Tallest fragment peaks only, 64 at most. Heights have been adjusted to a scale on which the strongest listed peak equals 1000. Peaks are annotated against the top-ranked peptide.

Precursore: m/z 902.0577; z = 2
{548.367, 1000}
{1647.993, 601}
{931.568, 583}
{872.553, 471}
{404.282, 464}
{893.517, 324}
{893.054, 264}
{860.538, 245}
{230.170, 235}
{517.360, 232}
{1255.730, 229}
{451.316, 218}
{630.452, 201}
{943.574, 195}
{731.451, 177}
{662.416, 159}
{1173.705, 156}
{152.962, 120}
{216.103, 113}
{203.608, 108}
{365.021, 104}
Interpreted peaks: 451.316 is y1 +K(+304.21) | 548.367 is y2 +P | 662.416 is y3 +N | 872.553 is y5 +PL | 943.574 is y6 +A | 404.282 is b1 +(+304.21)-V | 517.360 is b2 +L | 630.452 is b3 +L | 860.538 is b5 +TE | 931.568 is b6 +A | 1255.730 is b9 +PLN | 893.054 is parent-H2O(2+)
Sequences that fit: {"(+304.21)-VLLTEAPLNPK(+304.21)": 0.99}
PTMs: a TMTpro tag on the N-terminus and a TMTpro tag on K11
Molecular formula: C71[13C]14H145N15[15N]4O22
Theoretical neutral mass: 1802.1163 Da
Mass error: -8.5 ppm
Share of listed intensity explained: 69%
Bond coverage: 8 of 10
Residues the ladder does not order: T4-E5, P7-L8

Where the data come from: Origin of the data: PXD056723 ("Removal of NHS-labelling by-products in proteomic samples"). Species listed for the study: Homo sapiens and Bos taurus. Sample conditions: strain: Expi293; material: cell line tryptic peptides; treatment: Tris quench. The protease used was trypsin. Peptides were fragmented with HCD and the spectra were recorded on Orbitrap Ascend.